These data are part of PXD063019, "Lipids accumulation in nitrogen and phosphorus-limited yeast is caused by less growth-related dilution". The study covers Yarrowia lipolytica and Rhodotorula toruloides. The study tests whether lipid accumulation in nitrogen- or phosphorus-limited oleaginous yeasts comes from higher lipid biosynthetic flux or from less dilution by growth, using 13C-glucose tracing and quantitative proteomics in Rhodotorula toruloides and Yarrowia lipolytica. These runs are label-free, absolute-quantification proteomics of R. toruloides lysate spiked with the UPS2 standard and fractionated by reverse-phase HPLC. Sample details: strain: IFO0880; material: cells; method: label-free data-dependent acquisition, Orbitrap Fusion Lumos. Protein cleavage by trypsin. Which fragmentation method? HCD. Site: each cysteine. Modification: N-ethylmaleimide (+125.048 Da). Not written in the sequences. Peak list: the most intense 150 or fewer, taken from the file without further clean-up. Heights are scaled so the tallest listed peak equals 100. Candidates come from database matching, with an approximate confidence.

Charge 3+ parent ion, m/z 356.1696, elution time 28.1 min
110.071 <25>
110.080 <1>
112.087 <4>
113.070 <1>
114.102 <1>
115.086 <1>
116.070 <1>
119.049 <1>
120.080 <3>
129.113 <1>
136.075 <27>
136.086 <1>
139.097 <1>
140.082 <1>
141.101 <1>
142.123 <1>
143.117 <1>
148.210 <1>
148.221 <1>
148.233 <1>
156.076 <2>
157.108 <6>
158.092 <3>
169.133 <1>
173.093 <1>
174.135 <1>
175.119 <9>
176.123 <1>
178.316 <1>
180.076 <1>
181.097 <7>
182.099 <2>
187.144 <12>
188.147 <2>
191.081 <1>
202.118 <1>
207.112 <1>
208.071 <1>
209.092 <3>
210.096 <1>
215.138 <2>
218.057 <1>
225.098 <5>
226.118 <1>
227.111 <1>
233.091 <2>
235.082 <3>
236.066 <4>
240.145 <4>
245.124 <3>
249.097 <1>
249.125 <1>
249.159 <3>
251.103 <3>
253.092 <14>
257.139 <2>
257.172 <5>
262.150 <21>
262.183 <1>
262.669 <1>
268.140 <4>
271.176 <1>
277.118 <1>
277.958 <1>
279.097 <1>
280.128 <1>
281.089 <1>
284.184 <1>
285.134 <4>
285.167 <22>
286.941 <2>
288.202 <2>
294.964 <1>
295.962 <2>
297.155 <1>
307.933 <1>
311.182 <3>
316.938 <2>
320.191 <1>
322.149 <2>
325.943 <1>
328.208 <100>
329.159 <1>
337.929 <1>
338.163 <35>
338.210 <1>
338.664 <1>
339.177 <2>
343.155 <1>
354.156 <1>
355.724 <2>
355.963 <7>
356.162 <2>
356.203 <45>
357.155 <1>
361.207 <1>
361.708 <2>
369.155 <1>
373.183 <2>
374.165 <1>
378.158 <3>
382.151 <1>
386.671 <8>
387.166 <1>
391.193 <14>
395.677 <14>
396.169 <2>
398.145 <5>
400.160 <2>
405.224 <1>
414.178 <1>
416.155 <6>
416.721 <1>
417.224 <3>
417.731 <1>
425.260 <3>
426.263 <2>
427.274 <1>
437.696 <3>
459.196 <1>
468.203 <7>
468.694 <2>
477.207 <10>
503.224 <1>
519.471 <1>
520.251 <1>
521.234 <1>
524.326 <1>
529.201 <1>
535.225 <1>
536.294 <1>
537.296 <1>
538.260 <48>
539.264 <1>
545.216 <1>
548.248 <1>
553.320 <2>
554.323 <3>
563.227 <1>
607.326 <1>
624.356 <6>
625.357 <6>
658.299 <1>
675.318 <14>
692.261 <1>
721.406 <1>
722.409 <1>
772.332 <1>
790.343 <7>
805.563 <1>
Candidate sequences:
1. LYDHFESR [0.99]
Calculated monoisotopic mass: 1065.4880 Da; Precursor error: -0.9 ppm; Share of listed intensity explained: 48%; Bond coverage: 7 of 7; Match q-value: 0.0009; Measured neutral mass: 1065.487 Da
Labelled peaks:
* 538.260 = y4
* 338.163 = y5++
* 136.075 = imm(Y)
* 110.071 = imm(H)
* 262.150 = y2
* 391.193 = y3
* 253.092 = int. DH
* 675.318 = y5
* 395.677 = y6++
* 477.207 = y7++
* 175.119 = y1
* 386.671 = y6-H2O++
* 790.343 = y6
* 468.203 = y7-H2O++
* 416.155 = int. YDH
* 157.108 = y1-H2O
* 225.098 = int. DH-CO
* 285.134 = int. HF
* 112.087 = imm(R-NH3)
* 158.092 = y1-NH3
* 245.124 = y2-NH3
* 249.159 = a2
* 251.103 = int. YD-CO
* 120.080 = imm(F)
* 257.139 = int. HF-CO
* 468.694 = y7-NH3++
* 400.160 = int. DHF
* 373.183 = y3-H2O
* 396.169 = int. HFE-H2O
* 277.118 = int. FE
* 521.234 = y4-NH3
* 520.251 = y4-H2O
* 279.097 = int. YD
* 249.125 = int. FE-CO
* 338.664 = y5++ iso1
* 414.178 = int. HFE
* 772.332 = y6-H2O
* 563.227 = int. YDHF
* 658.299 = b5-H2O
* 387.166 = y6-NH3++
* 529.201 = int. DHFE
* 329.159 = y5-H2O++
* 539.264 = y4 iso1
* 129.113 = imm(R)
* 176.123 = y1 iso1